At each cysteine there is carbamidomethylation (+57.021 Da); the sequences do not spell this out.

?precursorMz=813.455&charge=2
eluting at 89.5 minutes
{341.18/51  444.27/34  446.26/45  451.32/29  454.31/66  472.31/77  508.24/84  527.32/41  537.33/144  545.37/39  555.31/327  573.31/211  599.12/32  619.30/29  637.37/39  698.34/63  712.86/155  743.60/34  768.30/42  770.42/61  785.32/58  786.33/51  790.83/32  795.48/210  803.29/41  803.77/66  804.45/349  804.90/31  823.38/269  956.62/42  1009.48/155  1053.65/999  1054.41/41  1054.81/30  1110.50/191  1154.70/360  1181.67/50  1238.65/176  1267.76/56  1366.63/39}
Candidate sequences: {"ETAGLTPGEGGAILVLK": "near certain"}
Elemental formula: C72H124N18O24; Monoisotopic mass: 1624.9036 Da; Bonds covered: 6 of 16; Measured neutral mass: 1624.895 Da; Residues whose order the peaks leave open: E1-T2, A3-L5, G8-E9, G10-V15, L16-K17
Ions assigned: 341.18 [b4-H2O], 444.27 [a5], 527.32 [y11++], 545.37 [a6], 555.31 [b6-H2O], 573.31 [b6], 698.34 [y15++], 770.42 [y8], 804.45 [prec-H2O++], 956.62 [y10], 1053.65 [y11], 1154.70 [y12], 1366.63 [b15]

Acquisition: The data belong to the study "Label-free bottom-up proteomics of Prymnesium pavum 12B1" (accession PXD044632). Sample species: Prymnesium parvum. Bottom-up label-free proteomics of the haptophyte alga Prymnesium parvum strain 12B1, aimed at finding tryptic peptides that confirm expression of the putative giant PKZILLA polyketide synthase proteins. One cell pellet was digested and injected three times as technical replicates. The sample: strain: 12B1; material: lyophilized cell pellet; extract: tryptic peptides (urea/SDS lysate). The digest was prepared with trypsin. Which instrument and fragmentation? Orbitrap Fusion and CID. Fragments were measured at unit resolution, so match them within 0.5 m/z.